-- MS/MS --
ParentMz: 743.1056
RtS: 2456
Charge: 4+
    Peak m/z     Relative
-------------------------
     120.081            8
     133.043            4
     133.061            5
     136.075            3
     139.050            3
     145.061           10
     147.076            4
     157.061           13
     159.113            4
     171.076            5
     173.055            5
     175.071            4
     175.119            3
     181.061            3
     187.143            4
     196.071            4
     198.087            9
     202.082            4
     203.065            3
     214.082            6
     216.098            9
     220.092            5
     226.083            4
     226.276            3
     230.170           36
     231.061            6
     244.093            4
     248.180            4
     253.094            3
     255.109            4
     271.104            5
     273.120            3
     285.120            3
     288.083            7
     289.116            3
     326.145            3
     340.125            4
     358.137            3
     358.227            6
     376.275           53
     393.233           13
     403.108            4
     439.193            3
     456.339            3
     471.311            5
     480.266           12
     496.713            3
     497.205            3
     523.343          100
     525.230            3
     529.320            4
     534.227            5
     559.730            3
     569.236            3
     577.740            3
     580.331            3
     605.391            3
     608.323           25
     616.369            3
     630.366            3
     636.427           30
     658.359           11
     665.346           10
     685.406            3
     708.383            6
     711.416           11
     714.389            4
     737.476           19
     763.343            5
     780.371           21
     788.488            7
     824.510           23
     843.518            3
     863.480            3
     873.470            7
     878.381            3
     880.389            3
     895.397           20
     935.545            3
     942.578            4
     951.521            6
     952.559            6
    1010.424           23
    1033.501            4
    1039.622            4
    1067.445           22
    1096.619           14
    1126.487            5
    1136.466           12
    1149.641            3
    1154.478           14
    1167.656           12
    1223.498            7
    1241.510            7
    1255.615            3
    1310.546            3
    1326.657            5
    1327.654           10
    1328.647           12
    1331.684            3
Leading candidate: [+229.1629]-YSQGDDDGSSSSGGSSVAGSQSTLFK[+229.1629], probability 0.99
Modified residues: a TMT 6/10/11-plex tag on the N-terminus and a TMT 6/10/11-plex tag on K26
Formula: C117[13C]8H195N31[15N]2O50
Calculated monoisotopic mass: 2968.3940 Da
Mass error: -0.2 ppm
Matched intensity: 71%
Bonds covered: 18 of 25
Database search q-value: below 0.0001
From protein: SUN domain-containing protein 2 (SUN2, Q9UH99)
Residues: 11-36
Species: Homo sapiens
Neutral mass: 2968.393 Da
Fragment assignments:
mz,ion
120.081,Imm-F
136.075,Imm-Y
145.061,internal GS
147.076,internal SS-28
157.061,internal SS-18
173.055,internal GD
175.071,internal SS
198.087,internal SQ-18
202.082,internal SGG
203.065,internal DD-28
216.098,internal SQ
230.170,whole tag
231.061,internal DD
255.109,internal SQG-18
273.120,internal SQG
288.083,internal GDD
289.116,internal SSGG
376.275,y1
393.233,b1
403.108,internal GDDD
480.266,b2
523.343,y2
580.331,a3
608.323,b3
636.427,y3
665.346,b4
737.476,y4
763.343,b5-17
780.371,b5
824.510,y5
895.397,b6
935.545,y6-17
952.559,y6
1010.424,b7
1067.445,b8
1096.619,y8
1126.487,a9
1136.466,b9-18
1149.641,y9-18
1154.478,b9
1167.656,y9
1223.498,b10-18
1241.510,b10

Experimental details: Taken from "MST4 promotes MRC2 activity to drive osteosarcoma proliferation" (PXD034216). Organism(s): Homo sapiens. Experimental condition: strain: SaOS-2; material: osteosarcoma cells; tmt mix: MST4 overexpression and empty vector control, three replicates each. Proteins were cut into peptides with trypsin. Recorded with HCD fragmentation (instrument: Orbitrap Fusion).